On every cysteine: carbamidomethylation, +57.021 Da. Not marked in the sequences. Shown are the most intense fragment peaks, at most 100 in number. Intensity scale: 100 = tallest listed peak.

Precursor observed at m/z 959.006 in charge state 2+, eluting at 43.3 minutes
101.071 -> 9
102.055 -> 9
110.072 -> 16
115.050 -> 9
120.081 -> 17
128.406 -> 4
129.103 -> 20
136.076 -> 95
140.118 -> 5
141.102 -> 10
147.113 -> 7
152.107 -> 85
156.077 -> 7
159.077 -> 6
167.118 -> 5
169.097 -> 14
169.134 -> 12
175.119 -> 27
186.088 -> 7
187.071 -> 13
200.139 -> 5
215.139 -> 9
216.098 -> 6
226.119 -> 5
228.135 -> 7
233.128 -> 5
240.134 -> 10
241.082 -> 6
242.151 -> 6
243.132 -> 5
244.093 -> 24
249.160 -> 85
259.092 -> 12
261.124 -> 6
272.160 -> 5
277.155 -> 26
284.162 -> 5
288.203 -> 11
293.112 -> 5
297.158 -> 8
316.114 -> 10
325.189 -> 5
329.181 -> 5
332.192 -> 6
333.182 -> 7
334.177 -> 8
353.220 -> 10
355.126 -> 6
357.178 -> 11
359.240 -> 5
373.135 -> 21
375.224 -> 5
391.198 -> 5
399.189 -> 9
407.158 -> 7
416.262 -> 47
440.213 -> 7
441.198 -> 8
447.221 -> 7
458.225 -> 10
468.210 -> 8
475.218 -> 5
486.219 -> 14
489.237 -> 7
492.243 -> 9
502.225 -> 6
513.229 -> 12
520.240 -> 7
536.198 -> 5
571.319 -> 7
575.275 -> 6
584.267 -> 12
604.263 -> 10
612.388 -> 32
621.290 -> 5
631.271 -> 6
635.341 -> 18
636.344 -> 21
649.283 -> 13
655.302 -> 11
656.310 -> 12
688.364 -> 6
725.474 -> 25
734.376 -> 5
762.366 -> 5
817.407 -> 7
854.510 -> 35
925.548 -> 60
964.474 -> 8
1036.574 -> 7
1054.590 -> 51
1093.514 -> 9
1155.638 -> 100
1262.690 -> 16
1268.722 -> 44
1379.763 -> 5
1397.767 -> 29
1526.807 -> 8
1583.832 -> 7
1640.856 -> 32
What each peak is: 175.119 = y1; 288.203 = y2; 359.240 = y3; 416.262 = y4; 612.388 = y5; 725.474 = y6; 854.510 = y7; 925.548 = y8; 1054.590 = y9; 1155.638 = y10; 1268.722 = y11; 1397.767 = y12; 1526.807 = y13; 1583.832 = y14; 1640.856 = y15; 277.155 = b2; 334.177 = b3; 391.198 = b4; 520.240 = b5; 649.283 = b6; 762.366 = b7; 1036.574 = y9-H2O; 1379.763 = y12-H2O; 631.271 = b6-H2O; 249.160 = a2; 492.243 = a5; 621.290 = a6; 734.376 = a7; 115.050 = internal-GG; 159.077 = internal-GE-CO; 187.071 = internal-GE; 215.139 = internal-LT; 228.135 = internal-LGG; 241.082 = internal-EE-H2O; 242.151 = internal-GAL; 243.132 = internal-EL; 244.093 = internal-GGE; 259.092 = internal-EE; 316.114 = internal-GEE; 325.189 = internal-K[Crotonyl]GA; 357.178 = internal-LGGE; 373.135 = internal-GGEE; 102.055 = E immonium; 136.076 = Y immonium
Call: YLGGEELTEAEIK[Crotonyl]GALR - 99%
PTMs: crotonylation on K13 | Elemental formula: C85H137N21O29 | Monoisotopic mass: 1915.9891 Da | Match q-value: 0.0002 | Measured neutral mass: 1915.997 Da | Residues whose order the peaks leave open: Y1-L2

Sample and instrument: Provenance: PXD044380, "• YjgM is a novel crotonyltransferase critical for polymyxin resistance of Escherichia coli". Sample origin: Escherichia coli. The study asks whether lysine crotonylation occurs in Escherichia coli and how the crotonyltransferase YjgM affects polymyxin resistance through crotonylation of PmrA. Crotonylated peptides were enriched from whole-cell protein digests and analysed by LC-MS/MS. Only one wild-type run is deposited here. Recorded for this sample: material: whole-cell protein; genotype: wild type; extract: crotonyl-lysine peptide enrichment. Digestion of the proteins employed trypsin. The spectra come from Q Exactive, and fragmentation was by HCD.